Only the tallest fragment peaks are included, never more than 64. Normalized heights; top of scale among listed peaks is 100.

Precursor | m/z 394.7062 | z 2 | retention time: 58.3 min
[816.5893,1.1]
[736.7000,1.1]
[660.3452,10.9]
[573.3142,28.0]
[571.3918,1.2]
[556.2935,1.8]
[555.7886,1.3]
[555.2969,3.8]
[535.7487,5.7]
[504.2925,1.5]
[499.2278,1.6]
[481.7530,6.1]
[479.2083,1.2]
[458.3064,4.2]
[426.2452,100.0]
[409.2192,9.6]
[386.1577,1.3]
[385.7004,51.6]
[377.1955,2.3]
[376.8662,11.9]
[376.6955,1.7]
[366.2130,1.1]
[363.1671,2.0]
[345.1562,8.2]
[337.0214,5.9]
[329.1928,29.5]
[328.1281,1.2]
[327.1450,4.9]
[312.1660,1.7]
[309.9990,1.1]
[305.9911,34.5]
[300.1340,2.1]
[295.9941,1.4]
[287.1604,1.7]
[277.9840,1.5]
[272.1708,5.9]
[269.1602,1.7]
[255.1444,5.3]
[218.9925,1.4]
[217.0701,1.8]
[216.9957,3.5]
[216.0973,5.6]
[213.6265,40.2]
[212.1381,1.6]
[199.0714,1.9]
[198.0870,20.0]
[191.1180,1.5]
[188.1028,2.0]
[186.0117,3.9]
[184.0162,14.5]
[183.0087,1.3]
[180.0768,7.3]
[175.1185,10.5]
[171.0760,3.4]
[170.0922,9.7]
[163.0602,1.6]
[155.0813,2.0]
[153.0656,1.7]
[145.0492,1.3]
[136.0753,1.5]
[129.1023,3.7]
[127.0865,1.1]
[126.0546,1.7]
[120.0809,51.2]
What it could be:
1) QSFPGPR (prob. 99%)
Modified residues: none | Backbone bonds with an ion: 6 of 6 | Protein: Proline and serine-rich protein 2 (PROSER2, Q86WR7) | Taxon: Homo sapiens
Peak annotations:
[816.5893,1.1] (unknown)
[736.7000,1.1] (unknown)
[660.3452,10.9] (y6)
[573.3142,28.0] (y5)
[571.3918,1.2] (unknown)
[556.2935,1.8] (unknown)
[555.7886,1.3] (unknown)
[555.2969,3.8] (unknown)
[535.7487,5.7] (unknown)
[504.2925,1.5] (unknown)
[499.2278,1.6] (b5-H2O)
[481.7530,6.1] (unknown)
[479.2083,1.2] (unknown)
[458.3064,4.2] (unknown)
[426.2452,100.0] (y4)
[409.2192,9.6] (y4-NH3)
[386.1577,1.3] (unknown)
[385.7004,51.6] (parent-H2O²⁺)
[377.1955,2.3] (unknown)
[376.8662,11.9] (unknown)
[376.6955,1.7] (unknown)
[366.2130,1.1] (unknown)
[363.1671,2.0] (b3)
[345.1562,8.2] (b3-H2O)
[337.0214,5.9] (unknown)
[329.1928,29.5] (y3)
[328.1281,1.2] (unknown)
[327.1450,4.9] (unknown)
[312.1660,1.7] (y3-NH3)
[309.9990,1.1] (unknown)
[305.9911,34.5] (unknown)
[300.1340,2.1] (unknown)
[295.9941,1.4] (unknown)
[287.1604,1.7] (y5²⁺)
[277.9840,1.5] (unknown)
[272.1708,5.9] (y2)
[269.1602,1.7] (unknown)
[255.1444,5.3] (y2-NH3)
[218.9925,1.4] (unknown)
[217.0701,1.8] (unknown)
[216.9957,3.5] (unknown)
[216.0973,5.6] (b2)
[213.6265,40.2] (y4²⁺)
[212.1381,1.6] (unknown)
[199.0714,1.9] (b2-NH3)
[198.0870,20.0] (b2-H2O)
[191.1180,1.5] (unknown)
[188.1028,2.0] (a2)
[186.0117,3.9] (unknown)
[184.0162,14.5] (unknown)
[183.0087,1.3] (unknown)
[180.0768,7.3] (unknown)
[175.1185,10.5] (y1)
[171.0760,3.4] (unknown)
[170.0922,9.7] (unknown)
[163.0602,1.6] (unknown)
[155.0813,2.0] (internal PG)
[153.0656,1.7] (unknown)
[145.0492,1.3] (unknown)
[136.0753,1.5] (unknown)
[129.1023,3.7] (unknown)
[127.0865,1.1] (internal PG-CO)
[126.0546,1.7] (unknown)
[120.0809,51.2] (immonium F)

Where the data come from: Origin (species): Homo sapiens. Digestion enzyme: trypsin. Which fragmentation method? HCD.